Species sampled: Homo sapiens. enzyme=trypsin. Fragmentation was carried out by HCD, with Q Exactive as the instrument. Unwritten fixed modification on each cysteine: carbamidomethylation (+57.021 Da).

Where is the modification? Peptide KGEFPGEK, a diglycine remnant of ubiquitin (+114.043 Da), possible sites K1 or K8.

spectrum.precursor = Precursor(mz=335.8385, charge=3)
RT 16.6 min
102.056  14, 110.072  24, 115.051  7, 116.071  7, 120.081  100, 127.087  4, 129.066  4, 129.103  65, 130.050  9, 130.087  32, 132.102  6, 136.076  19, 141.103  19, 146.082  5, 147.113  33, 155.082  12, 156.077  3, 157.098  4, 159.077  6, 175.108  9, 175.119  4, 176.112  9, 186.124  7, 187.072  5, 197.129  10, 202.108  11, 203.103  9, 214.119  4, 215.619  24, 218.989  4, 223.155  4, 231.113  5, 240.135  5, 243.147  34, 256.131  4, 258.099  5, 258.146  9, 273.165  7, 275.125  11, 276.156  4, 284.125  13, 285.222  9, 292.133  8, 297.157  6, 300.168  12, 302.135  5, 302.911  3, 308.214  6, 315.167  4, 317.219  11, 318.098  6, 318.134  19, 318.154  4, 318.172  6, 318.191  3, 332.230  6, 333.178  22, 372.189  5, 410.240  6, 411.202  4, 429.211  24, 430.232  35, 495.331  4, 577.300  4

Supporting ion data: y1 at 147.113, y4++ at 215.619 and y4 at 430.232. Fit: K1, not K8. The site is K1, that is, K(gg)GEFPGEK.

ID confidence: 0.99
Labelled peaks:
immonium E 102.056
immonium F 120.081
y1-H2O 129.103
y1-NH3 130.087
y1 147.113
y4++ 215.619
y2-H2O 258.146
y2 276.156
internal PGE 284.125
b2 300.168
y3-H2O 315.167
y3 333.178
b3-H2O 411.202
b3 429.211
y4 430.232
y5 577.300